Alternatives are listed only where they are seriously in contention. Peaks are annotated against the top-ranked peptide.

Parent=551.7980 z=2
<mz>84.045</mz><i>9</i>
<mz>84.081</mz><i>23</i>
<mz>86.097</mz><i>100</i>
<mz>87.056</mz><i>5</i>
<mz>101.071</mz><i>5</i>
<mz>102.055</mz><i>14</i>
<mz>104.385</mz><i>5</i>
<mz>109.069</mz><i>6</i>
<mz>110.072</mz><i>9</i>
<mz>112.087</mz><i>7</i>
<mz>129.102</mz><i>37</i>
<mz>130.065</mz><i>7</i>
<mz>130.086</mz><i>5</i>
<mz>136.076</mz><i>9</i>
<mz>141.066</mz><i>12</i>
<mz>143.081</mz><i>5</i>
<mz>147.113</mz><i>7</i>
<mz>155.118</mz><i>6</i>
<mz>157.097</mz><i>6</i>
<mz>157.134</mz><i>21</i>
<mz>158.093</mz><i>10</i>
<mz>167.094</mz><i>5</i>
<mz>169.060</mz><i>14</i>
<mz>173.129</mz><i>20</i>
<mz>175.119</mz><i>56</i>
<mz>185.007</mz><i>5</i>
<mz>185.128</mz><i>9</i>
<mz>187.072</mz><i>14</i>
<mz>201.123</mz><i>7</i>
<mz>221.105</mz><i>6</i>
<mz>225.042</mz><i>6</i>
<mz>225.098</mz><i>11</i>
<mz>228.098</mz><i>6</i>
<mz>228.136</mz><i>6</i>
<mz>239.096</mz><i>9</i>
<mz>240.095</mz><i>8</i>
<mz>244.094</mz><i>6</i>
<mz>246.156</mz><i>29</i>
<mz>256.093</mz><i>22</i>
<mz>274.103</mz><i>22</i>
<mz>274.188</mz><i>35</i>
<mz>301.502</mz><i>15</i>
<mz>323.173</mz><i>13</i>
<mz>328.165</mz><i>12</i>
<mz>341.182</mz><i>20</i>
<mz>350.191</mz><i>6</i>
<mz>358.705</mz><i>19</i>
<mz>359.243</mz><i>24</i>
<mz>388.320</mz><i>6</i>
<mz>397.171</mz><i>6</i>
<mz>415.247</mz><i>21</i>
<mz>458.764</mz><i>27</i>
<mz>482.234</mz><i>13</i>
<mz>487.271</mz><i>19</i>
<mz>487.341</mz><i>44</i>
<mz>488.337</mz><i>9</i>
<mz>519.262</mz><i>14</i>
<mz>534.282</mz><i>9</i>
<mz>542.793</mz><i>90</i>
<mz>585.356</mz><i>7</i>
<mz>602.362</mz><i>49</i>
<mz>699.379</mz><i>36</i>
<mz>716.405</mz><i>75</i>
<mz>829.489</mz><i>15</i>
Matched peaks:
- E-H2O immonium, 84.045
- K-NH3 immonium, 84.081
- L/I immonium, 86.097
- N immonium, 87.056
- a(1)+, 102.055
- R-NH3 immonium, 112.087
- int(LA-CO), 157.134
- y(1)-NH3+, 158.093
- b(2)-H2O+, 169.060
- int(SL-CO), 173.129
- y(1)+, 175.119
- int(LA), 185.128
- b(2)+, 187.072
- int(SL), 201.123
- int(LN), 228.136
- y(2)+, 246.156
- b(3)-H2O+, 256.093
- b(3)+, 274.103
- y(6)-NH3++, 350.191
- y(6)++, 358.705
- y(3)+, 359.243
- y(7)++, 415.247
- y(8)++, 458.764
- y(9)++, 487.271
- y(4)+, 487.341
- prec-H2O++, 542.793
- y(5)+, 602.362
- y(6)-NH3+, 699.379
- y(6)+, 716.405
- y(7)+, 829.489
Top candidate: EGSLNDKLAR (99%)
Calculated monoisotopic mass: 1101.5778 Da; Share of listed intensity explained: 71%; Bonds covered: 9 of 9; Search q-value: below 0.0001; Source protein: Aspartyl/glutamyl-tRNA(Asn/Gln) amidotransferase subunit B (gatB, A0ABY6ICH0); Protein positions: 404-413; Observed mass: 1101.581 Da

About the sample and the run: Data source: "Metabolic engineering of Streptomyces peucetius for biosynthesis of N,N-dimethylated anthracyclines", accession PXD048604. The sample was taken from Streptomyces peucetius subsp. caesius. Proteins were digested with trypsin. Precursors were fragmented using HCD; instrument: Q Exactive HF.